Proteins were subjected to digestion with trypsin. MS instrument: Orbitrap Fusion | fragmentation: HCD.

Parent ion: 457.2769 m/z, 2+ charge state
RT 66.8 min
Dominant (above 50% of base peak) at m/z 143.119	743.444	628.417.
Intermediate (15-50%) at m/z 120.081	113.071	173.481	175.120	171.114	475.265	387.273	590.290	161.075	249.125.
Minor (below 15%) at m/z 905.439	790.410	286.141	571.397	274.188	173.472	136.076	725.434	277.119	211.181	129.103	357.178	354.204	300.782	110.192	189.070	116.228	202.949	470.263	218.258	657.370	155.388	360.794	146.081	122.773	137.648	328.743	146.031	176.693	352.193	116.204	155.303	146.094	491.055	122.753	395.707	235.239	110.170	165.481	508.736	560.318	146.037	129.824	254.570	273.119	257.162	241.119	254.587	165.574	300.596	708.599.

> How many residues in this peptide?
The peptide is 9 residues long.

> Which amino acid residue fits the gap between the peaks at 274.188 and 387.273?
Peak-to-peak difference 113.085; matches leucine or isoleucine (L/I), residue mass 113.084.

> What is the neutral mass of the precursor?
Mass (neutral) 912.539 Da, computed as (m/z − 1.00728) × 2.

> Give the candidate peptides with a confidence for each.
{"GLDGLALVR": 0.99}

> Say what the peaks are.
mz,ion
175.120,y1
274.188,y2
387.273,y3
571.397,y5
628.417,y6
743.444,y7
171.114,b2
286.141,b3
257.162,y2-NH3
725.434,y7-H2O
143.119,a2
357.178,int. DGLA

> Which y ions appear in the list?
y1, y2, y3, y5, y6 and y7.

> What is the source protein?
DRTGG domain-containing protein (DVU_3031, Q726S5), residues 124 to 132.

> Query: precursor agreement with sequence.
Theoretical m/z = 457.2769, thus error = 0.0 ppm.

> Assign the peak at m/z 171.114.
m/z 171.114 is assigned as b2, that is, the first 2 residues (GL), charge 1+.